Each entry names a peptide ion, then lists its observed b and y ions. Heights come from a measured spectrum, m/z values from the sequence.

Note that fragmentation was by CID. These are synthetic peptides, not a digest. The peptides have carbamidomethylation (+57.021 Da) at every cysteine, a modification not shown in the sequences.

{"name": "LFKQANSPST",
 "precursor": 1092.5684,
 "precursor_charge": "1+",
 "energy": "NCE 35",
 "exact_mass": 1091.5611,
 "Mz": [979.484, 973.510, 886.478, 832.416, 789.425, 704.321, 702.393, 588.350, 576.262, 517.313, 505.225, 391.182, 389.255, 304.150],
 "intensity": [5, 40, 7, 44, 100, 21, 28, 18, 3, 23, 2, 2, 3, 1],
 "label": ["y9", "b9", "b8", "y8", "b7", "y7", "b6", "b5", "y6", "b4", "y5", "y4", "b3", "y3"]}

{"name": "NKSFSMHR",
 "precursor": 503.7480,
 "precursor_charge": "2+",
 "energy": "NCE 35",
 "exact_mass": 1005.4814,
 "Mz": [892.446, 832.377, 764.351, 695.318, 677.319, 564.278, 530.250, 477.246, 446.727, 443.218, 382.679, 348.163, 339.163, 330.177, 312.178, 243.145, 239.126, 175.119],
 "intensity": [1, 9, 100, 3, 39, 2, 18, 17, 10, 8, 4, 2, 14, 11, 11, 21, 1, 8],
 "label": ["y7", "b7", "y6", "b6", "y5", "b5", "y4", "b4", "y7++", "y3", "y6++", "b6++", "y5++", "b3", "y2", "b2", "b4++", "y1"]}

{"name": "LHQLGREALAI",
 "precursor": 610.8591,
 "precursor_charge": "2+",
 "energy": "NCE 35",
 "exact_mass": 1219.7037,
 "Mz": [1107.627, 1089.616, 1018.579, 970.568, 905.495, 842.509, 834.458, 729.425, 705.415, 672.404, 554.317, 549.314, 545.312, 516.303, 509.793, 492.293, 453.251, 421.758, 417.733, 387.260, 379.209, 365.216, 353.211, 316.223, 251.150, 203.139],
 "intensity": [1, 6, 8, 25, 7, 12, 1, 9, 1, 1, 16, 1, 100, 2, 77, 5, 17, 1, 1, 1, 8, 1, 1, 1, 19, 2],
 "label": ["y10", "b10", "b9", "y9", "b8", "y8", "b7", "y7", "b6", "y6", "y10++", "b5", "b10++", "y5", "b9++", "b4", "b8++", "y8++", "b7++", "y4", "b3", "y7++", "b6++", "y3", "b2", "y2"]}

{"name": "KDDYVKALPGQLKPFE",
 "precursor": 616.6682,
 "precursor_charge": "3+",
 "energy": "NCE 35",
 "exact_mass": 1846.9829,
 "Mz": [1328.721, 1227.710, 1215.637, 1099.615, 1087.578, 1030.557, 1028.578, 933.504, 915.493, 860.451, 850.972, 820.420, 818.441, 802.938, 777.438, 761.419, 749.383, 745.424, 728.912, 664.864, 663.893, 633.361, 621.288, 608.322, 550.311, 544.293, 522.219, 520.277, 515.782, 514.792, 467.256, 458.250, 410.714, 409.724, 392.182, 381.213, 375.195, 359.156, 317.184, 295.129, 244.129, 180.082],
 "intensity": [4, 1, 1, 5, 1, 1, 4, 36, 77, 80, 10, 7, 15, 15, 4, 4, 12, 18, 16, 11, 6, 7, 12, 2, 1, 3, 4, 8, 5, 10, 23, 100, 3, 1, 23, 1, 1, 5, 1, 5, 3, 1],
 "label": ["b12", "y11", "b11", "y10", "b10", "b9", "y9", "b8", "y8", "y15++", "b15++", "b7", "y7", "y14++", "b14++", "y6", "b6", "y13++", "b13++", "b12++", "y12++", "y5", "b5", "b11++", "y10++", "b10++", "b4", "y4", "b9++", "y9++", "b8++", "y8++", "b7++", "y7++", "y3", "y6++", "b6++", "b3", "y5++", "y2", "b2", "b3++"]}

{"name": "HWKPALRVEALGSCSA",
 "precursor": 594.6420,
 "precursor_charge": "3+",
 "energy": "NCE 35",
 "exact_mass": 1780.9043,
 "Mz": [1358.769, 1117.626, 1049.504, 988.584, 893.403, 889.516, 846.936, 822.930, 803.420, 794.335, 733.414, 723.404, 679.888, 665.292, 651.378, 620.330, 617.316, 559.317, 549.293, 525.256, 494.796, 481.171, 452.240, 445.261, 424.150, 367.211, 337.118, 324.146, 310.669, 275.150, 177.087],
 "intensity": [1, 1, 1, 1, 1, 1, 11, 4, 100, 15, 2, 50, 13, 4, 52, 1, 1, 48, 20, 4, 4, 10, 2, 3, 5, 6, 7, 3, 1, 1, 5],
 "label": ["b12", "b9", "y10", "b8", "y9", "b7", "b15++", "y15++", "b14++", "y8", "b6", "b13++", "b12++", "y7", "b11++", "b5", "y12++", "b9++", "b4", "y10++", "b8++", "y5", "b3", "b7++", "y4", "b6++", "y3", "b2", "b5++", "b4++", "y2"]}

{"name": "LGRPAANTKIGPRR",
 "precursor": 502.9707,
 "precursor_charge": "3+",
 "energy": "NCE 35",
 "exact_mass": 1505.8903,
 "Mz": [1176.685, 1083.638, 1079.632, 1022.611, 1012.601, 941.564, 909.526, 827.521, 781.432, 726.473, 697.410, 680.384, 668.900, 666.897, 598.378, 590.849, 588.846, 566.341, 542.323, 540.320, 511.809, 485.294, 471.286, 455.267, 428.273, 424.267, 414.264, 391.219, 363.740, 331.220, 327.214, 299.693, 248.156, 243.151, 214.640, 175.119, 171.113, 166.114, 164.111],
 "intensity": [1, 1, 1, 1, 1, 1, 6, 1, 16, 2, 1, 18, 4, 74, 18, 100, 4, 11, 8, 9, 11, 65, 66, 5, 9, 10, 8, 4, 6, 3, 23, 8, 1, 3, 1, 30, 2, 1, 1],
 "label": ["b12", "y10", "b11", "b10", "y9", "y8", "b9", "y7", "b8", "y6", "y13++", "b7", "y12++", "b13++", "y5", "y11++", "b12++", "b6", "y10++", "b11++", "b10++", "y4", "y8++", "b9++", "y3", "b4", "y7++", "b8++", "y6++", "y2", "b3", "y5++", "b5++", "y4++", "y3++", "y1", "b2", "y2++", "b3++"]}

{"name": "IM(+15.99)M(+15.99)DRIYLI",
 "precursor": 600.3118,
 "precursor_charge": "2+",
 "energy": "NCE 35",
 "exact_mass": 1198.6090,
 "Mz": [1086.532, 1068.522, 955.438, 939.497, 792.461, 792.374, 679.290, 677.434, 543.770, 534.764, 523.189, 478.222, 408.249, 408.162, 396.734, 396.691, 340.149, 339.221, 261.127, 245.186],
 "intensity": [1, 8, 42, 6, 15, 15, 3, 1, 5, 100, 1, 61, 3, 3, 3, 3, 1, 1, 2, 10],
 "label": ["y8", "b8", "b7", "y7", "y6", "b6", "b5", "y5", "y8++", "b8++", "b4", "b7++", "y3", "b3", "y6++", "b6++", "b5++", "y5++", "b2", "y2"]}

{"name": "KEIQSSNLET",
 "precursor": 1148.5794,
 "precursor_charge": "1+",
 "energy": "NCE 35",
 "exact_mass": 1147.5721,
 "Mz": [1029.521, 1020.484, 900.479, 891.442, 787.394, 778.358, 673.352, 650.299, 586.320, 563.267, 499.287, 476.235, 371.229, 362.192],
 "intensity": [100, 1, 49, 5, 12, 5, 6, 1, 5, 1, 6, 1, 2, 1],
 "label": ["b9", "y9", "b8", "y8", "b7", "y7", "b6", "y6", "b5", "y5", "b4", "y4", "b3", "y3"]}

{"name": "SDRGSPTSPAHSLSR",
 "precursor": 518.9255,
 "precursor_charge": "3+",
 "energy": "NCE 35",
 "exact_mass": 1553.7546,
 "Mz": [1180.534, 1139.580, 1052.548, 956.443, 955.496, 885.406, 854.448, 788.353, 767.416, 734.369, 701.321, 690.829, 676.855, 670.363, 647.313, 600.274, 599.326, 598.805, 590.771, 570.294, 547.255, 526.778, 503.221, 478.725, 462.267, 443.207, 427.728, 416.189, 394.680, 384.212, 375.235, 359.167, 351.164, 335.685, 300.640, 300.167, 262.151, 252.114, 203.066, 180.087, 175.119],
 "intensity": [1, 1, 1, 27, 1, 1, 12, 56, 49, 1, 18, 7, 2, 26, 4, 18, 65, 3, 18, 1, 18, 3, 13, 8, 75, 11, 33, 2, 10, 100, 35, 5, 5, 6, 61, 61, 4, 1, 1, 1, 3],
 "label": ["b12", "y11", "y10", "b10", "y9", "b9", "y8", "b8", "y7", "y14++", "b7", "b14++", "y13++", "y6", "b13++", "b6", "y5", "y12++", "b12++", "y11++", "b11++", "y10++", "b5", "b10++", "y4", "b9++", "y8++", "b4", "b8++", "y7++", "y3", "b3", "b7++", "y6++", "b6++", "y5++", "y2", "b5++", "b2", "b3++", "y1"]}

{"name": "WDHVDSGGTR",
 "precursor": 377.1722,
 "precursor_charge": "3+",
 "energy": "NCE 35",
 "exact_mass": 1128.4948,
 "Mz": [943.423, 854.343, 797.321, 740.300, 691.337, 653.268, 592.269, 538.241, 478.199, 477.242, 472.215, 439.172, 427.675, 414.702, 399.164, 390.210, 370.654, 346.172, 333.188, 327.138, 302.114, 296.638, 276.167, 269.624, 239.124, 220.090, 195.608, 175.119, 167.098, 138.587],
 "intensity": [1, 1, 1, 3, 5, 8, 32, 5, 24, 93, 100, 11, 2, 10, 8, 88, 6, 12, 66, 31, 2, 7, 13, 3, 34, 1, 9, 7, 5, 1],
 "label": ["y9", "b8", "b7", "b6", "y7", "b5", "y6", "b4", "b9++", "y5", "y9++", "b3", "b8++", "y8++", "b7++", "y4", "b6++", "y7++", "y3", "b5++", "b2", "y6++", "y2", "b4++", "y5++", "b3++", "y4++", "y1", "y3++", "y2++"]}

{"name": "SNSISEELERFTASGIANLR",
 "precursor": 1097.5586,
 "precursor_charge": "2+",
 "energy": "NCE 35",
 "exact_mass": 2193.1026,
 "Mz": [1993.035, 1906.914, 1906.003, 1792.919, 1792.871, 1721.834, 1705.887, 1608.750, 1576.844, 1551.729, 1464.697, 1447.802, 1393.659, 1334.718, 1292.612, 1205.675, 1145.543, 1054.043, 1049.574, 1010.503, 997.021, 989.442, 953.961, 953.505, 902.505, 896.963, 896.939, 861.421, 860.400, 853.447, 804.879, 801.458, 788.926, 776.368, 747.316, 732.852, 730.421, 724.404, 697.333, 643.389, 618.273, 603.341, 586.367, 573.275, 525.291, 489.230, 473.283, 402.246, 402.198],
 "intensity": [16, 12, 3, 15, 15, 17, 3, 14, 1, 13, 24, 8, 19, 3, 23, 28, 42, 12, 100, 10, 35, 12, 30, 30, 56, 24, 24, 7, 2, 9, 5, 44, 92, 6, 5, 3, 47, 74, 1, 19, 5, 71, 9, 1, 3, 2, 12, 5, 5],
 "label": ["y18", "b18", "y17", "y16", "b17", "b16", "y15", "b15", "y14", "b14", "b13", "y13", "b12", "y12", "b11", "y11", "b10", "y19++", "y10", "b19++", "y18++", "b9", "b18++", "y17++", "y9", "y16++", "b17++", "b16++", "b8", "y15++", "b15++", "y8", "y14++", "b14++", "b7", "b13++", "y7", "y13++", "b12++", "y6", "b6", "y11++", "y5", "b10++", "y10++", "b5", "y4", "y3", "b4"]}

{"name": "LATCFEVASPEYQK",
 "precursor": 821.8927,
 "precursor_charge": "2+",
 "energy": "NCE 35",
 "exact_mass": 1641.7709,
 "Mz": [1529.694, 1496.673, 1458.657, 1368.614, 1357.609, 1205.551, 1197.579, 1076.508, 1050.510, 979.455, 921.468, 892.423, 821.386, 765.351, 751.362, 729.832, 722.318, 679.308, 664.330, 599.293, 593.275, 567.277, 525.759, 461.237, 446.207, 438.235, 286.176, 275.171],
 "intensity": [1, 6, 2, 6, 4, 5, 14, 1, 21, 18, 29, 38, 1, 2, 100, 25, 12, 4, 82, 1, 6, 2, 1, 1, 2, 8, 1, 3],
 "label": ["y13", "b13", "y12", "b12", "y11", "b11", "y10", "b10", "y9", "b9", "y8", "b8", "b7", "y13++", "y6", "y12++", "b6", "y11++", "y5", "y10++", "b5", "y4", "y9++", "y8++", "b4", "y3", "b3", "y2"]}

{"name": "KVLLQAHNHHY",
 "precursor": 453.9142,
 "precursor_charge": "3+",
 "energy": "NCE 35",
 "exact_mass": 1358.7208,
 "Mz": [1019.481, 906.397, 778.338, 707.301, 653.434, 616.320, 589.831, 582.397, 566.786, 521.301, 510.244, 453.702, 395.750, 389.673, 354.154, 327.221, 319.140, 291.702, 228.171, 182.081, 171.131, 160.074],
 "intensity": [1, 1, 3, 3, 2, 100, 34, 8, 83, 25, 12, 1, 12, 7, 7, 2, 10, 4, 2, 12, 2, 1],
 "label": ["y8", "y7", "y6", "y5", "b6", "y10++", "b10++", "b5", "y9++", "b9++", "y8++", "y7++", "b7++", "y6++", "y5++", "b6++", "y2", "b5++", "b2", "y1", "b3++", "y2++"]}